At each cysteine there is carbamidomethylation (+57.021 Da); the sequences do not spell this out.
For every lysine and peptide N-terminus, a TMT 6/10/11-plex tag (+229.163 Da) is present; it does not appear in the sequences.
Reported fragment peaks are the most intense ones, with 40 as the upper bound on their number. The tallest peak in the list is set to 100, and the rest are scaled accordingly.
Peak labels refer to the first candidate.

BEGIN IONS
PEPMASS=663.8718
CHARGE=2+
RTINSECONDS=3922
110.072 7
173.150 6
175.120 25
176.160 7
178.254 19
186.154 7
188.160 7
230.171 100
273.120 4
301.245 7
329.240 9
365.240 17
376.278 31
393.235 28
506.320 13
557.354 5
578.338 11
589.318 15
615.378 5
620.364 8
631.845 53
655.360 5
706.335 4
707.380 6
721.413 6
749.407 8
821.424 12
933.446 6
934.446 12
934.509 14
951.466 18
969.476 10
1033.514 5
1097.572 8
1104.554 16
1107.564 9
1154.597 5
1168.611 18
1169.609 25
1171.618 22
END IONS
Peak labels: 376.278 = y(1) +K; 578.338 = y(3) +SD; 707.380 = y(4) +E; 821.424 = y(5) +N; 934.509 = y(6) +L; 393.235 = b(1) +Y; 506.320 = b(2) +L; 620.364 = b(3) +N; 749.407 = b(4) +E; 951.466 = b(6) +SD; 934.446 = b(6)-NH3; 365.240 = a(1); 721.413 = a(4); 655.360 = p-NH3++; 230.171 = intact tag
Proposed sequence: YLNESDK, confident, 99%
Formula: C53[13C]8H97N11[15N]2O19 | Share of listed intensity explained: 49% | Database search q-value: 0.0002 | Organism: Desulfitobacterium hafniense | Measured neutral mass: 1325.729 Da

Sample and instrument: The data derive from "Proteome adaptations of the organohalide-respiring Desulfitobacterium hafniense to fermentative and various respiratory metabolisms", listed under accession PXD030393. Taxon: Desulfitobacterium hafniense DCB-2. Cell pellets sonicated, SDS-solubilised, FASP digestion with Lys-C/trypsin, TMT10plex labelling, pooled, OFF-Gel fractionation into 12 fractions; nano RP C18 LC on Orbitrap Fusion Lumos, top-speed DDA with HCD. Recorded for this sample: strain: DCB-2; material: cells; extract: OFF-Gel peptide fraction; fraction: 02. Protease used: trypsin. Which instrument and fragmentation? Orbitrap Fusion Lumos and HCD.